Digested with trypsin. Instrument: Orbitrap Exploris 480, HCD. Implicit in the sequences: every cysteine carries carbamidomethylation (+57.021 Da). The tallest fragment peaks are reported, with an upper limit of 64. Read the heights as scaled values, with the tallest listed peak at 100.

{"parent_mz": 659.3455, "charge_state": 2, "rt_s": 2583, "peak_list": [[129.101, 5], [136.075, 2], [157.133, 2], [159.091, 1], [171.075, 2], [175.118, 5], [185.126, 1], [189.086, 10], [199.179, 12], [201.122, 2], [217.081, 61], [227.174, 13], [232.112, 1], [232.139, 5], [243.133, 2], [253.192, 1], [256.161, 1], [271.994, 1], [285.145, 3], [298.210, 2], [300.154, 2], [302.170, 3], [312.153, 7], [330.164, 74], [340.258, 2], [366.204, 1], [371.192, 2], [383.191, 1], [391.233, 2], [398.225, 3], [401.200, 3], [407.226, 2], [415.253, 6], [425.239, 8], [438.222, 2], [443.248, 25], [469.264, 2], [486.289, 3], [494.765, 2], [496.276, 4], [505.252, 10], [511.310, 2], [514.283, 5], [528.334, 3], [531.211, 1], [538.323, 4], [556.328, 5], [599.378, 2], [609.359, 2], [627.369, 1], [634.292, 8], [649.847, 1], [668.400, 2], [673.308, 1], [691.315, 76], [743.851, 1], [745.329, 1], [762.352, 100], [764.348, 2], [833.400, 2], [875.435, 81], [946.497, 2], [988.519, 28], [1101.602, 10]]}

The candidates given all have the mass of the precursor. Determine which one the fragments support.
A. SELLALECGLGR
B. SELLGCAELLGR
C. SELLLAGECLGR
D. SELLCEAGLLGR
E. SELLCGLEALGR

The peptide is SELLLAGECLGR (C).

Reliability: 99%
Assignments:
157.133	LA-CO internal
175.118	y1
185.126	LA internal
189.086	a2
199.179	LL-CO internal
217.081	b2
227.174	LL internal
232.139	y2
243.133	EL internal
298.210	LLA internal
302.170	a3
312.153	b3-H2O
330.164	b3
340.258	LLL internal
371.192	LAGE internal
415.253	a4
425.239	b4-H2O
438.222	y8^2
443.248	b4
494.765	y9^2
505.252	y4
528.334	a5
538.323	b5-H2O
556.328	b5
599.378	a6
609.359	b6-H2O
627.369	b6
634.292	y5
673.308	y6-H2O
691.315	y6
745.329	y7-NH3
762.352	y7
875.435	y8
988.519	y9
1101.602	y10